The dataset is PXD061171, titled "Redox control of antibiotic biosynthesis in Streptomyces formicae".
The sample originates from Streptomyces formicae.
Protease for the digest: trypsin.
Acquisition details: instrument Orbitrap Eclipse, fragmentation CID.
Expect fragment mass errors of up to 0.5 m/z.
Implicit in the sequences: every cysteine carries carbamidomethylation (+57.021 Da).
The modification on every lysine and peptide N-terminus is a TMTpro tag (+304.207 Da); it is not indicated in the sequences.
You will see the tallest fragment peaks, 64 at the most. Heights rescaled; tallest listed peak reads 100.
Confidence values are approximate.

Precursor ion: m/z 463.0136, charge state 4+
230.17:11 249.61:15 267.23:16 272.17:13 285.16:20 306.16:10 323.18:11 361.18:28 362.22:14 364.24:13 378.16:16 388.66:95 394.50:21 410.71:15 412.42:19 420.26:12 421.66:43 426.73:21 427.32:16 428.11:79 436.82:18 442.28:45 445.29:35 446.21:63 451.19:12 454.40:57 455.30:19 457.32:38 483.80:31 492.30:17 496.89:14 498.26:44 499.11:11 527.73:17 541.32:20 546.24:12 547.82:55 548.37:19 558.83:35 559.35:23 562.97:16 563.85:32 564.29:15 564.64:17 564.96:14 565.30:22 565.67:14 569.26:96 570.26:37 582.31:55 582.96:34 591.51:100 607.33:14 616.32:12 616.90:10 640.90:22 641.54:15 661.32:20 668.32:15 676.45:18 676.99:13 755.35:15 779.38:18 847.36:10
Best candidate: DKGGQSVAHWR
Estimated confidence: 0.99
PTMs: only the fixed ones; Chemical formula: C69[13C]14H131N21[15N]4O22; Mass error: +0.1 ppm; Bond coverage: 8 of 10; Taxon: Streptomyces formicae; Peptide ends: one end was not made by the enzyme
Assignments:
* 361.18 = y2
* 498.26 = y3
* 569.26 = y4
* 668.32 = y5
* 755.35 = y6
* 378.16 = y6++
* 442.28 = y7++
* 420.26 = b1
* 426.73 = b2++
* 483.80 = b4++
* 547.82 = b5++
* 591.51 = b6++
* 640.90 = b7++
* 676.45 = b8++
* 499.11 = y3 13C
* 570.26 = y4 13C